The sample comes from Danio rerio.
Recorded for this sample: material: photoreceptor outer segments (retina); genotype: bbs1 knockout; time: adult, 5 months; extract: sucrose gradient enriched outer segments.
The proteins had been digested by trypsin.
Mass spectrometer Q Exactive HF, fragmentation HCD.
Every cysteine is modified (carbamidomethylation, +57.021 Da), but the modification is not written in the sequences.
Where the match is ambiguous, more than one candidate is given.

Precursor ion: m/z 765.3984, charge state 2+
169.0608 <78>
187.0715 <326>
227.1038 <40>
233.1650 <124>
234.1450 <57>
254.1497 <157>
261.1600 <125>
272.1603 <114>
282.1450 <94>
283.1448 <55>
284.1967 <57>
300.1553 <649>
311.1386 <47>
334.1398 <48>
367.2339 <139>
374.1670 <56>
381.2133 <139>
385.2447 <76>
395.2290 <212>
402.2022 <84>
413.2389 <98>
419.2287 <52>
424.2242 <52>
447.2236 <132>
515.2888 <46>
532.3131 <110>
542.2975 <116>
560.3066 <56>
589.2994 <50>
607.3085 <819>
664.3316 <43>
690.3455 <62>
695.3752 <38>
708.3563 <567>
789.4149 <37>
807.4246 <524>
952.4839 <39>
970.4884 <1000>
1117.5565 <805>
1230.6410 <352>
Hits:
1. EGILFYVTPEFSK | very strong
Mods: none | Monoisotopic mass: 1528.7813 Da | Error: +0.6 ppm | Backbone bonds with an ion: 9 of 12 | Species: Danio rerio | Observed mass: 1528.782 Da | Order not shown by the fragments: E1-G2, P9-E10, S12-K13
What each peak is:
m/z 234.1450: y2 +SK
m/z 381.2133: y3 +F
m/z 607.3085: y5 +PE
m/z 708.3563: y6 +T
m/z 807.4246: y7 +V
m/z 970.4884: y8 +Y
m/z 1117.5565: y9 +F
m/z 1230.6410: y10 +L
m/z 187.0715: b2 +EG
m/z 300.1553: b3 +I
m/z 413.2389: b4 +L
m/z 560.3066: b5 +F
m/z 589.2994: y5-H2O
m/z 690.3455: y6-H2O
m/z 789.4149: y7-H2O
m/z 952.4839: y8-H2O
m/z 169.0608: b2-H2O
m/z 282.1450: b3-H2O
m/z 395.2290: b4-H2O
m/z 542.2975: b5-H2O
m/z 272.1603: a3
m/z 385.2447: a4
m/z 532.3131: a5
m/z 227.1038: int PE
m/z 233.1650: int LF-CO
m/z 261.1600: int LF
m/z 283.1448: int FY-CO
m/z 284.1967: int GIL
m/z 311.1386: int FY
m/z 424.2242: int LFY